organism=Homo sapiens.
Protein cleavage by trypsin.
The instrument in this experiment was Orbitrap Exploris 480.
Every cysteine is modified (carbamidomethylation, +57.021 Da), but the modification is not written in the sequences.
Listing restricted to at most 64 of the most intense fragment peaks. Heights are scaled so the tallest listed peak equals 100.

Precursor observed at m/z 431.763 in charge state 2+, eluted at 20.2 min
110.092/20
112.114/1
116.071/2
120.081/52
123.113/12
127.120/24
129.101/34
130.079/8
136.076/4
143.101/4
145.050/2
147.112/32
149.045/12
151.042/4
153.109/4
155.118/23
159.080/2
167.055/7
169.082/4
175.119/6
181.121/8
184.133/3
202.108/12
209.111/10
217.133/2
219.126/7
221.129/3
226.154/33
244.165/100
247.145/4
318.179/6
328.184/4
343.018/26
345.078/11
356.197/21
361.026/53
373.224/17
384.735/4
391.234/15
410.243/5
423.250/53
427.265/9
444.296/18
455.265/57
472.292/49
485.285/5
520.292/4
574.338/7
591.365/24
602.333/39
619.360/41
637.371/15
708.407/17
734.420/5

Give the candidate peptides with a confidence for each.
1) (+26)-KAFVFPK [90%]

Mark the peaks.
244.165,y2
455.265,b4-NH3
423.250,precursor-NH3++
120.081,immonium F
472.292,b4
619.360,b5
602.333,b5-NH3
129.101,y1-H2O
226.154,b2
147.112,y1
591.365,a5
155.118,b1
356.197,b3-NH3
444.296,a4
373.224,b3
708.407,y6
391.234,y3
637.371,y5
318.179,int(AFV)
247.145,int(FV)

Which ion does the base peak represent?
m/z 244.165 is due to y2, that is, the last 2 residues (PK), charge 1+.